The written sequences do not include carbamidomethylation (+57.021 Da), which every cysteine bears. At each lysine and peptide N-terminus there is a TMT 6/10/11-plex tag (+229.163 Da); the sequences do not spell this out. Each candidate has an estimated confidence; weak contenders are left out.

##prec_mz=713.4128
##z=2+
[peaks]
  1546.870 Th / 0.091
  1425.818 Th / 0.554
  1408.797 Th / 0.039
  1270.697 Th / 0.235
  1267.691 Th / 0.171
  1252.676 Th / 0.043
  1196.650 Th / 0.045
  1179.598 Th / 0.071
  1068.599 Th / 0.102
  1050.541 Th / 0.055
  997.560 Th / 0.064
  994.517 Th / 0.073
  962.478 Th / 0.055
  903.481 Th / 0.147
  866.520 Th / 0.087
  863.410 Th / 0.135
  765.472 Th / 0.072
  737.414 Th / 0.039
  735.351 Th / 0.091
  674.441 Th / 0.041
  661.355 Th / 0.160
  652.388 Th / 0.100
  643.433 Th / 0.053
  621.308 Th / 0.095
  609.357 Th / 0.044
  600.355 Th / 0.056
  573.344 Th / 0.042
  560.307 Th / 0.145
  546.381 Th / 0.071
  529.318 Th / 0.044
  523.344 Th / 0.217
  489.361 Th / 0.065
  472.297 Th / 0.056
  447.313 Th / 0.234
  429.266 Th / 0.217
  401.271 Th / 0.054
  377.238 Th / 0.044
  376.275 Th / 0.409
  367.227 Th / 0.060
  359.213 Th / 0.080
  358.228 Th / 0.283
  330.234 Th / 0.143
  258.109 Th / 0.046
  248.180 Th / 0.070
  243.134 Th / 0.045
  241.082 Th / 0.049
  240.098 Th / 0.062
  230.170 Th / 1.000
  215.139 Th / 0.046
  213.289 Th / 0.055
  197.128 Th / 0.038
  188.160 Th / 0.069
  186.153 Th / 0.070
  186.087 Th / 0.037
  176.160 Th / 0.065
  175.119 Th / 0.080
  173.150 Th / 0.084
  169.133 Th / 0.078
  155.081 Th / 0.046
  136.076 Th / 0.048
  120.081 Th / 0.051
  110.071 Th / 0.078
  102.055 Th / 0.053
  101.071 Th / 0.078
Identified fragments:
| m/z | ion |
|---|---|
| 230.17 | tag ion |
| 1425.82 | precursor |
| 376.28 | y_1 |
| 358.23 | b_1 |
| 429.27 | b_2 |
| 523.34 | y_2 |
| 661.36 | b_4 |
| 903.48 | b_6 |
| 560.31 | b_3 |
| 330.23 | a_1 |
| 1068.60 | y_7 |
| 652.39 | y_3 |
| 866.52 | y_5 |
| 101.07 | immonium Q |
| 765.47 | y_4 |
| 997.56 | y_6 |
| 1050.54 | b_7 |
| 401.27 | a_2 |
| 102.06 | immonium E |
| 120.08 | immonium F |
Peptide candidates: {"QAMTLEFK": "99%"}
PTMs: only the fixed ones | Chemical formula: C59[13C]8H110N12[15N]2O17S | Theoretical neutral mass: 1424.8103 Da | Error: +0.5 ppm | Intensity explained: 56% | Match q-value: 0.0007 | Source protein: Serine hydroxymethyltransferase, cytosolic (SHMT1, P34896) | Protein positions: 318-325 | Precursor neutral mass: 1424.811 Da | Residues whose order the peaks leave open: none

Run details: Origin (species): Homo sapiens. Recorded for this sample: material: esophageal biopsy; multiplexed: Barrett's esophagus, paired adjacent normal and non-Barrett's control biopsies. Enzymatic digestion was performed using trypsin. Acquisition instrument: Q Exactive HF-X. Note that fragments of known charge are reported as if singly charged.